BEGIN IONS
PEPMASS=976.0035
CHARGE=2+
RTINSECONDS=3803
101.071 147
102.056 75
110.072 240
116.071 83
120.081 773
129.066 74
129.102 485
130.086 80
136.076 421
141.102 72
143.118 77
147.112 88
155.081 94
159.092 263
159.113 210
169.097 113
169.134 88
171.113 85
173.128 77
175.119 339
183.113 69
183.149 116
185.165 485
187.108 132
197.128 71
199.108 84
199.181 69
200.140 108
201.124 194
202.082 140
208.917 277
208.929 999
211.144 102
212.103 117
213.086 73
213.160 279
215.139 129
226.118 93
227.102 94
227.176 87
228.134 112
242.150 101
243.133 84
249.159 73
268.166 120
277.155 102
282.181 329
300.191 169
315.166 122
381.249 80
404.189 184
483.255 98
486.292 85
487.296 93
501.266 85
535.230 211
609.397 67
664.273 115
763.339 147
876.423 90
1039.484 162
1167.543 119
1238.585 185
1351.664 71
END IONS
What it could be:
* LVSVSNLAQYLVEMGGDR, confident
Mods: none
Calculated mass: 1949.9881 Da
Backbone bonds with an ion: 13 of 17
Measured neutral mass: 1949.992 Da
Order taken from the database: L1-V2, V4-S5, G15-D17
Interpreted peaks:
m/z 175.12: y1
m/z 404.19: y4
m/z 535.23: y5
m/z 664.27: y6
m/z 763.34: y7
m/z 876.42: y8
m/z 1039.48: y9
m/z 1167.54: y10
m/z 1238.59: y11
m/z 1351.66: y12
m/z 213.16: b2
m/z 300.19: b3
m/z 486.29: b5
m/z 282.18: b3-H2O
m/z 381.25: b4-H2O
m/z 185.17: a2
m/z 315.17: internal-SNL
m/z 101.07: Q immonium
m/z 102.06: E immonium
m/z 136.08: Y immonium

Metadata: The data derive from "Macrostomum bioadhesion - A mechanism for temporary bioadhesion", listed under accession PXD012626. Taxon: Macrostomum lignano. Recorded for this sample: strain: DV1. Proteins were subjected to digestion with trypsin. These are HCD spectra acquired on Q Exactive.